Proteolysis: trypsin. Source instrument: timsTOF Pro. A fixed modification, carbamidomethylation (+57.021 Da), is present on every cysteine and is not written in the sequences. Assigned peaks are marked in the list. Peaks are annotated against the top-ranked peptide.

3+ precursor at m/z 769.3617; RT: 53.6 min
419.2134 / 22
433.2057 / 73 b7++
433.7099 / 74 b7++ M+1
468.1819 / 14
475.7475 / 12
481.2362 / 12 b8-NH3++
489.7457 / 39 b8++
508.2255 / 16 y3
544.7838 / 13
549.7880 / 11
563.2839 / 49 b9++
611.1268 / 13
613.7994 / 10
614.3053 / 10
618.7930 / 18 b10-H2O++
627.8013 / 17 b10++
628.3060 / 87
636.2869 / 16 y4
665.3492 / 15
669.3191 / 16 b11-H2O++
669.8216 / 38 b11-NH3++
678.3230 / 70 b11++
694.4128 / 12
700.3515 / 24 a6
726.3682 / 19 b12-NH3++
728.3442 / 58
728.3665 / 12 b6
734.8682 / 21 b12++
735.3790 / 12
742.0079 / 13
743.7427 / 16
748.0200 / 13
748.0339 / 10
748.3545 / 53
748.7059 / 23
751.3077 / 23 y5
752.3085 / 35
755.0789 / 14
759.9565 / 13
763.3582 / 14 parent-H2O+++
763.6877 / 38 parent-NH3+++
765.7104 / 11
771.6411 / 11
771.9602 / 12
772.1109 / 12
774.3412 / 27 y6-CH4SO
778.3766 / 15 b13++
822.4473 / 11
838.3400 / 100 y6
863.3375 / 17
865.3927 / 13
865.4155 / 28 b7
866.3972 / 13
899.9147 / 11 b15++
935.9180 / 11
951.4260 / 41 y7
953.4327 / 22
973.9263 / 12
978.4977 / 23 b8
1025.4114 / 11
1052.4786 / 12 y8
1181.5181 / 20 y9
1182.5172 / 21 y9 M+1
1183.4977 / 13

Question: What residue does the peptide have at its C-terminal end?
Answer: Arginine, R.

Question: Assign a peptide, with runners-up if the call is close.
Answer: LREEAEHLFETLSDQM(+15.99)WR 99%

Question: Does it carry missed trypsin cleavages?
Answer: Yes: after R2 (1 in all).

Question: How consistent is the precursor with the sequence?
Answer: Calculated m/z: 769.3672; error: -7.1 ppm.